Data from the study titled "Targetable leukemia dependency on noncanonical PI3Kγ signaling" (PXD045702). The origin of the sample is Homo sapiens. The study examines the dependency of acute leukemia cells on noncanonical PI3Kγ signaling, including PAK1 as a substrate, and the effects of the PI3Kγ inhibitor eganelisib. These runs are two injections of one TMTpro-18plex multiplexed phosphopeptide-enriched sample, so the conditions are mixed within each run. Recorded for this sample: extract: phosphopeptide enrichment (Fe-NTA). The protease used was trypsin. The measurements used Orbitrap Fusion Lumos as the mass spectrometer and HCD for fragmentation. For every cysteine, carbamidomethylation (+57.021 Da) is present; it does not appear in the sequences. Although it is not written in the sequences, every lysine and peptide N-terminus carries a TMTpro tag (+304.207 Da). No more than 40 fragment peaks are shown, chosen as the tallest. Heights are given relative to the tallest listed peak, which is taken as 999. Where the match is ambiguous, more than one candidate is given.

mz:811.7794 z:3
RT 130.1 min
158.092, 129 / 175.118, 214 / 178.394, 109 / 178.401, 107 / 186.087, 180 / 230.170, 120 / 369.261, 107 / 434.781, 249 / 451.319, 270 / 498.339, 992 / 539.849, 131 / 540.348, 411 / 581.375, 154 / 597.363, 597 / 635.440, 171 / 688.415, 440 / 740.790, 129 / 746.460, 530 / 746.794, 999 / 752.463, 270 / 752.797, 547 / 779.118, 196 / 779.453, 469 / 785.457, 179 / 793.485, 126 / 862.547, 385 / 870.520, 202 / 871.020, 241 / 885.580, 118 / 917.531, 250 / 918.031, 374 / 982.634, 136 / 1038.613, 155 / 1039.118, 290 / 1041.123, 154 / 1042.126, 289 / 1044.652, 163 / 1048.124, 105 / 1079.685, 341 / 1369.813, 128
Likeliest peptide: KMPLDLS(+79.97)PLAT(+79.97)PIIR
Certainty: high
PTMs: phosphorylation on S7 and phosphorylation on T11
Molecular formula: C92[13C]14H185N21[15N]4O32P2S
Monoisotopic mass: 2432.3165 Da
Precursor mass error: -0.0 ppm
Source protein: Cyclic AMP-dependent transcription factor ATF-2 (ATF2, P15336)
Protein positions: 106-120
Organism: Homo sapiens
Residues whose order the peaks leave open: P3-L4, L6-T11, P12-I14
What each peak is:
mz,ion
158.092,y1-NH3
175.118,y1
369.261,b1++
434.781,b2++
498.339,y4
539.849,b4++
581.375,y5-H3PO4
597.363,b5++
688.415,b7-H3PO4++
779.118,precursor-H3PO4+++
779.453,precursor-H3PO4+++ 13C
793.485,b9-H3PO4++
862.547,y8-H3PO4